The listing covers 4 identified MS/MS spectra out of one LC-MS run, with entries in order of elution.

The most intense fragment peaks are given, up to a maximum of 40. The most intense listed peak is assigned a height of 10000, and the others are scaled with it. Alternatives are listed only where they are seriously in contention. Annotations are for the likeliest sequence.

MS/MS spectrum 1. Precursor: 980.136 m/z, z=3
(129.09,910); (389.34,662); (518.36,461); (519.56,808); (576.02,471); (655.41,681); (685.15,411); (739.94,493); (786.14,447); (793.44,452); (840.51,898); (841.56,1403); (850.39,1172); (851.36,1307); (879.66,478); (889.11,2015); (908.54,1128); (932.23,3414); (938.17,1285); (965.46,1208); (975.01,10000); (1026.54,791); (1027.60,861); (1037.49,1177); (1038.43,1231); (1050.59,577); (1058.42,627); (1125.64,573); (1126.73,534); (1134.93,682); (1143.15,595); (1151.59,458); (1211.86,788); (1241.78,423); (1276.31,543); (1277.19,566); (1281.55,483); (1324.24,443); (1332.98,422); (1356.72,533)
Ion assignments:
129.09: y1-H2O
389.34: y3
518.36: y4
519.56: b8²⁺
576.02: b9²⁺
655.41: y5
685.15: b11²⁺
786.14: y14²⁺
793.44: b6
841.56: y7
1026.54: y9
1037.49: b8
1125.64: y10
1281.55: b10
Assignment: QFRTEMEDLMSSKDDVGKSVHELEK
Chance of being right: 90%
Backbone bonds with an ion: 11 of 24
Measured neutral mass: 2937.386 Da
Stretches of unproven order: Q1-M6, E7-D8, S12-D15, G17-K18, S19-V20, L23-K25

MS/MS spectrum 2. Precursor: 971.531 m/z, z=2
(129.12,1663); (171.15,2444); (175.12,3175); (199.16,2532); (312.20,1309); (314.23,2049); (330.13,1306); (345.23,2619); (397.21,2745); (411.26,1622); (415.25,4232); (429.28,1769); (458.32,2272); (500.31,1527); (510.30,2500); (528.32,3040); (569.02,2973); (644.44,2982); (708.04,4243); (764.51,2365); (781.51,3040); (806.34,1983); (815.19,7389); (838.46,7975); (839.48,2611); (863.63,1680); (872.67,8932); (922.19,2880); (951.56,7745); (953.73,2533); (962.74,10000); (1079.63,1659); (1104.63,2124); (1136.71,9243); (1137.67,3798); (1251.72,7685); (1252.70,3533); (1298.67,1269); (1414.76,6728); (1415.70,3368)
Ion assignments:
171.15: a2
175.12: y1
199.16: b2
314.23: b3
345.23: y3
397.21: b4-H2O
415.25: b4
458.32: y4
500.31: a5
510.30: b5-H2O
528.32: b5
569.02: y10²⁺
644.44: y5
708.04: y12²⁺
764.51: y13²⁺ or y6-NH3
781.51: y6
806.34: b7
815.19: y14²⁺
838.46: y7
839.48: y7+i
863.63: y15-H2O²⁺ or b8
872.67: y15²⁺
922.19: y16²⁺
951.56: y8
962.74: parent-H2O²⁺
1079.63: y9
1104.63: b10
1136.71: y10
1137.67: y10+i
1251.72: y11
1252.70: y11+i
1298.67: b12
1414.76: y12
1415.70: y12+i
Assignment: VVDTLYDGKLGHWLAVR
Chance of being right: 99%
Backbone bonds with an ion: 15 of 16
Measured neutral mass: 1941.047 Da
Stretches of unproven order: A15-V16

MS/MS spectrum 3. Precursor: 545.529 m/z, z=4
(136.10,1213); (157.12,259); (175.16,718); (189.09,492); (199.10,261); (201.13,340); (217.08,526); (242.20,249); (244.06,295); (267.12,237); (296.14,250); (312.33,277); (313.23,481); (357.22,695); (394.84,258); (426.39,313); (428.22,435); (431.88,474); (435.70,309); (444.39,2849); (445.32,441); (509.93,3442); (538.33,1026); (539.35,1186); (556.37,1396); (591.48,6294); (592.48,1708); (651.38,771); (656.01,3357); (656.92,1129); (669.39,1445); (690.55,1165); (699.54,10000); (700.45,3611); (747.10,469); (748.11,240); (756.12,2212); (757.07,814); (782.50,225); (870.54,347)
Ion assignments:
136.10: imm. Y
175.16: y1
296.14: b3-NH3
313.23: b3
444.39: y8²⁺
509.93: y9²⁺
538.33: b5-H2O
539.35: b5-NH3
556.37: b5
591.48: y10²⁺
651.38: b6-H2O
656.01: y11²⁺
669.39: b6
690.55: y12-H2O²⁺
699.54: y12²⁺
756.12: y13²⁺
782.50: b7
Assignment: QALQDLLSEYMGNAGRKER
Chance of being right: 99%
Backbone bonds with an ion: 9 of 18
Measured neutral mass: 2178.087 Da
Stretches of unproven order: Q1-L3, Q4-D5, G12-E18

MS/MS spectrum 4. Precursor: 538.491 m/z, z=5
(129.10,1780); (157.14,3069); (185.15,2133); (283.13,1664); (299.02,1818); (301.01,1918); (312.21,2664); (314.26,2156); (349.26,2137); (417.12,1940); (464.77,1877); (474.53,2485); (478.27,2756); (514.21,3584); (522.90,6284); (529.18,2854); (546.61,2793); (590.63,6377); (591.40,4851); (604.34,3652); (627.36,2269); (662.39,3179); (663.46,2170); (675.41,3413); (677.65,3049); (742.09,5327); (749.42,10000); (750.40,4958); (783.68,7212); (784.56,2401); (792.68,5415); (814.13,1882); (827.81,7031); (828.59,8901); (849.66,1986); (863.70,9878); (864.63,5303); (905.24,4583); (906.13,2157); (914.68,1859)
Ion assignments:
129.10: y1-H2O
349.26: y3
478.27: y4
662.39: y6
677.65: b11²⁺
742.09: b12²⁺
749.42: y7
750.40: y7+i
783.68: b13-H2O²⁺
792.68: b13²⁺
827.81: b14²⁺
863.70: b15²⁺
905.24: b16-H2O²⁺
Assignment: LREEKDRLLAEETAATISAIEAMK
Chance of being right: 90%
Backbone bonds with an ion: 9 of 23
Measured neutral mass: 2687.419 Da
Stretches of unproven order: L1-E11, T16-I17, A19-I20, A22-K24

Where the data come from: Sampled organism(s): Mus musculus. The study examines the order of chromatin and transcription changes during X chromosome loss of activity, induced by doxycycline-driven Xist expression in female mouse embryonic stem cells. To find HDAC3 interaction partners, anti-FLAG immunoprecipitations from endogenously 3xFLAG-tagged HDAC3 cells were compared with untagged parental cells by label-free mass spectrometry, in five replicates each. Conditions of this sample: strain: TX1072 female embryonic stem cell line or derived clone; material: embryonic stem cell nuclear extract; extract: anti-FLAG immunoprecipitation, on-bead digest. The peptides result from digestion with trypsin. Fragmentation by HCD; spectra measured on Orbitrap Fusion. MS2 resolution: low (0.5 m/z tolerance).